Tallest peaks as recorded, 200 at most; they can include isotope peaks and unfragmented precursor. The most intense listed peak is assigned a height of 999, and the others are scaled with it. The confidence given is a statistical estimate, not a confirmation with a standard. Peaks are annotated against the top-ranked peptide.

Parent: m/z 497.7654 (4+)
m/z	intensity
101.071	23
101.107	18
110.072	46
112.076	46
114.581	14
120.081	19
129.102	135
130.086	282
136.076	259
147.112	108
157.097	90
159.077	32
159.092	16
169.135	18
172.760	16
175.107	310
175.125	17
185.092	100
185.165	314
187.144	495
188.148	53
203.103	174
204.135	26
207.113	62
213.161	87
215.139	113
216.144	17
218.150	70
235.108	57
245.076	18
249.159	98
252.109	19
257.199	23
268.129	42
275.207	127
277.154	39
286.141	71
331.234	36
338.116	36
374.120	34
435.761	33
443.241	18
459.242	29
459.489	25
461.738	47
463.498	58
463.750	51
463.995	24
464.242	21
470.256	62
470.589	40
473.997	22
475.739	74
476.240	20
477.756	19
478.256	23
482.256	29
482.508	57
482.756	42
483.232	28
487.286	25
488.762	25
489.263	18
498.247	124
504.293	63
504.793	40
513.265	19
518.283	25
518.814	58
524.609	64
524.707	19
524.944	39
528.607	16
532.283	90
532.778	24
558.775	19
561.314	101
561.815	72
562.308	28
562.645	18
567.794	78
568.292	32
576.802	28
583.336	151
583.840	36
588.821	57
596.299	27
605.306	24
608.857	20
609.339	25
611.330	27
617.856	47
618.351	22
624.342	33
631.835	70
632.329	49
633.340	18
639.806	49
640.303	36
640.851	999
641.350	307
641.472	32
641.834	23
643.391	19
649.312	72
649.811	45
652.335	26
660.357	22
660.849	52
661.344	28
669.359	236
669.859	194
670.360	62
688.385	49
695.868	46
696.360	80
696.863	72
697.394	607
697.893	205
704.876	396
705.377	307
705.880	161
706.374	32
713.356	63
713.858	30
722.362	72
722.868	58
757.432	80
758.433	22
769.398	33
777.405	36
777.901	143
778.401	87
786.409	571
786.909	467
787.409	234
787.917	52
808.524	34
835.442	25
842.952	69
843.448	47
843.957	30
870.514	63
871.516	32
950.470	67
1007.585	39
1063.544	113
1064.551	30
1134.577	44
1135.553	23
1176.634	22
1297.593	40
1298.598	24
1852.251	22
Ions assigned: 147.112 y1+ +K | 275.207 y2+ +K | 487.286 y4+ +PD | 643.391 y5+ +R | 757.432 y6+ +N | 870.514 y7+ +I | 435.761 y7++ | 1007.585 y8+ +H | 504.293 y8++ | 561.314 y9++ +N | 617.856 y10++ +L | 669.359 y11++ +C | 704.876 y12++ +A | 470.256 y12+++ | 786.409 y13++ +Y | 524.609 y13+++ | 842.952 y14++ +L | 562.308 y14+++ | 203.103 b2+ +TT | 129.102 y1-H2O+ | 130.086 y1-NH3+ | 257.199 y2-H2O+ | 608.857 y10-H2O++ | 609.339 y10-NH3++ | 660.357 y11-H2O++ | 660.849 y11-NH3++ | 695.868 y12-H2O++ | 696.360 y12-NH3++ | 777.405 y13-H2O++ | 777.901 y13-NH3++ | 185.092 b2-H2O+ | 286.141 b3-H2O+ | 175.107 a2+ | 187.144 internal TL-CO | 207.113 internal YA-CO | 215.139 internal TL | 235.108 internal YA | 249.159 internal LY-CO | 252.109 internal NH | 277.154 internal LY | 338.116 internal YAC | 483.232 internal NRPD | 101.107 Imm-K | 110.072 Imm-H | 136.076 Imm-Y | 188.148 internal TL-CO isotope | 216.144 internal TL isotope | 470.589 y12+++ isotope | 504.793 y8++ isotope | 524.944 y13+++ isotope | 561.815 y9++ isotope | 562.645 y14+++ isotope | 669.859 y11++ isotope | 670.360 y11++ 2nd isotope | 696.863 y12-NH3++ isotope | 705.377 y12++ isotope | 705.880 y12++ 2nd isotope | 758.433 y6+ isotope | 778.401 y13-NH3++ isotope | 786.909 y13++ isotope | 787.409 y13++ 2nd isotope | 787.917 y13++ 3rd isotope | 843.448 y14++ isotope | 843.957 y14++ 2nd isotope | 871.516 y7+ isotope
Plausible peptides:
1. TTTLYACLNHINRPDKK | 99%
Modifications: none
Intensity explained: 55%
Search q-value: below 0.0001

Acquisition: Species of origin: Akkermansia muciniphila ATCC BAA-835. Conditions of this sample: strain: MucT (ATCC BAA-835); material: cells; medium: basal medium; treatment: vehicle control; time: 21 h. For digestion, trypsin was used. Mass spectrometer Orbitrap Exploris 480, fragmentation HCD.